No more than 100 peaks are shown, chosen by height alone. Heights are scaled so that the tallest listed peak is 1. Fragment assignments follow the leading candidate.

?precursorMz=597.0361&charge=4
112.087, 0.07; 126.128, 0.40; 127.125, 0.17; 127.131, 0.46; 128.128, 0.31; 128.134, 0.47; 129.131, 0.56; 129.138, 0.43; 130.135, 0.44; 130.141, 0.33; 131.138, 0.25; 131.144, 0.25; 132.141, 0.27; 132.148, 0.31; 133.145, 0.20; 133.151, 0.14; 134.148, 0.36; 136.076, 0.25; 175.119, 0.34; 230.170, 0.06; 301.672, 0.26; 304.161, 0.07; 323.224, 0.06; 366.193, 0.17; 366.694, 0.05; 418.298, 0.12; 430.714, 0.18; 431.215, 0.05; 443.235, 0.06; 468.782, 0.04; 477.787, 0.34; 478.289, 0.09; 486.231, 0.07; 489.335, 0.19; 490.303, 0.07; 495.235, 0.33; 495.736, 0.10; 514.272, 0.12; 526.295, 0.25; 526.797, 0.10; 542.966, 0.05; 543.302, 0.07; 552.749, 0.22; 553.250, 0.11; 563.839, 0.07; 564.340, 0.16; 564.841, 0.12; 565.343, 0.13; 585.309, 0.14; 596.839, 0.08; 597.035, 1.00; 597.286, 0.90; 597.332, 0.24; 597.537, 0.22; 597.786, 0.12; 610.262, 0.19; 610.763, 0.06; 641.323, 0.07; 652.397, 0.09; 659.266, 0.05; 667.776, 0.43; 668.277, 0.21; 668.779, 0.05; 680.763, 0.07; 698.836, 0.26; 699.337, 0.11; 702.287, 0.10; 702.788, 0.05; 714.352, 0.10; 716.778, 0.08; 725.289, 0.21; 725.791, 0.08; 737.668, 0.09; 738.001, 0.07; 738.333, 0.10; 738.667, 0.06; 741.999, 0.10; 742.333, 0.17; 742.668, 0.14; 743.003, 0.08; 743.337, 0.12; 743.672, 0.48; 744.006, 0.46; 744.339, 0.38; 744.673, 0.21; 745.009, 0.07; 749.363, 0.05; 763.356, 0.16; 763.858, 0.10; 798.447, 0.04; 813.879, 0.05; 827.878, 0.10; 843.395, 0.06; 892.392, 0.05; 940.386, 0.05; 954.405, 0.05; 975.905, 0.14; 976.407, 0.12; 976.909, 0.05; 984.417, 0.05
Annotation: 112.09 is Imm-R-NH3 | 126.13 is tag reporter | 127.13 is tag reporter | 127.13 is tag reporter | 128.13 is tag reporter | 128.13 is tag reporter | 129.13 is tag reporter | 129.14 is tag reporter | 130.14 is tag reporter | 130.14 is tag reporter | 131.14 is tag reporter | 131.14 is tag reporter | 132.14 is tag reporter | 132.15 is tag reporter | 133.15 is tag reporter | 133.15 is tag reporter | 134.15 is tag reporter | 136.08 is Imm-Y | 175.12 is y1 | 301.67 is y5²⁺ | 304.16 is y2 | 366.19 is y6²⁺ | 366.69 is y6²⁺ 13C | 418.30 is b1 | 430.71 is y7²⁺ | 431.22 is y7²⁺ 13C | 443.24 is y3-NH3 | 468.78 is b5²⁺ | 486.23 is y8-H2O²⁺ | 489.34 is b2 | 495.24 is y8²⁺ | 495.74 is y8²⁺ 13C | 514.27 is y4-NH3 | 526.30 is b6²⁺ | 526.80 is b6²⁺ 13C | 552.75 is y9²⁺ | 553.25 is y9²⁺ 13C | 585.31 is y5-NH3 | 597.04 is precursor⁴⁺ | 597.29 is precursor⁴⁺ 13C | 597.54 is precursor⁴⁺ 13C2 | 597.79 is precursor⁴⁺ 13C3 | 610.26 is y10²⁺ | 610.76 is y10²⁺ 13C | 641.32 is b8²⁺ | 652.40 is b3 | 659.27 is y11-NH3²⁺ | 667.78 is y11²⁺ | 668.28 is y11²⁺ 13C | 668.78 is y11²⁺ 13C2 | 698.84 is b9²⁺ | 699.34 is b9²⁺ 13C | 714.35 is y6-NH3 | 716.78 is y12-NH3²⁺ | 725.29 is y12²⁺ | 725.79 is y12²⁺ 13C | 737.67 is b16³⁺ | 738.00 is b16³⁺ 13C | 738.33 is b16³⁺ 13C2 | 738.67 is b16³⁺ 13C3 | 763.36 is b10²⁺ | 763.86 is b10²⁺ 13C | 827.88 is b11²⁺ | 843.40 is y7-NH3 | 892.39 is b12²⁺ | 940.39 is y15-NH3²⁺ | 975.91 is y16-NH3²⁺ | 976.41 is y16-NH3²⁺ 13C | 976.91 is y16-NH3²⁺ 13C2 | 984.42 is y16²⁺
Hits:
1. (+304.21)-IAYQRN(+0.98)DDDEEEAARER (99%)
Modifications: a TMTpro tag on the N-terminus and deamidation on N6 | Elemental formula: C91[13C]7H154N28[15N]2O39 | Calculated monoisotopic mass: 2384.1165 Da | Mass error: -0.5 ppm | Bond coverage: 13 of 16 | Species: Homo sapiens | Stretches of unproven order: Q4-R5, A13-R15

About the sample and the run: The sample comes from Homo sapiens. Digestion enzyme: trypsin. Instrument: Orbitrap Exploris 480 (fragmentation by HCD).